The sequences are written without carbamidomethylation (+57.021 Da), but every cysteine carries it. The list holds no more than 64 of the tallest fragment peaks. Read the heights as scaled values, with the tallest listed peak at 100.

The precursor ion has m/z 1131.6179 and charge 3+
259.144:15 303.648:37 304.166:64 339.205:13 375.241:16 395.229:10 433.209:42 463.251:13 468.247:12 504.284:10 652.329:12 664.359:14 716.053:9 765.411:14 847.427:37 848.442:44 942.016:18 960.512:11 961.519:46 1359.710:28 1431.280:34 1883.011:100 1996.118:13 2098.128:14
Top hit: VGFVEPSPIQELTIPLALEGKDVIGQAQTGTGK
Confidence: strong
Alternative assignments: none found
Modified residues: none; Molecular formula: C152H250N38O49; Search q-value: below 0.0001; Residues the ladder does not order: V1-F3, V4-E5, P6-T13, P15-E19, G20-V23, G25-Q28, T29-K33
Annotation: 1883.011: y19; 304.166: b3; 433.209: int(GFVE); 847.427: y9; 1431.280: y28²⁺; 1359.710: y14; 942.016: y19²⁺; 1996.118: y20; 463.251: y5; 339.205: int(PIQ); 468.247: int(PIQE); 652.329: int(PSPIQE); 960.512: y10; 395.229: int(PSPI)

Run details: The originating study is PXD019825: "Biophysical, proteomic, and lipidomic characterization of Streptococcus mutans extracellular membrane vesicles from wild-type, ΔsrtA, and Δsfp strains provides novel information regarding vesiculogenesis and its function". Sample source (organism): Streptococcus mutans serotype C. Recorded for this sample: material: cytoplasmic membrane; medium: Terleckyj defined medium; genotype: srtA deletion. Cleavage enzyme: trypsin. Acquisition was done on Q Exactive HF.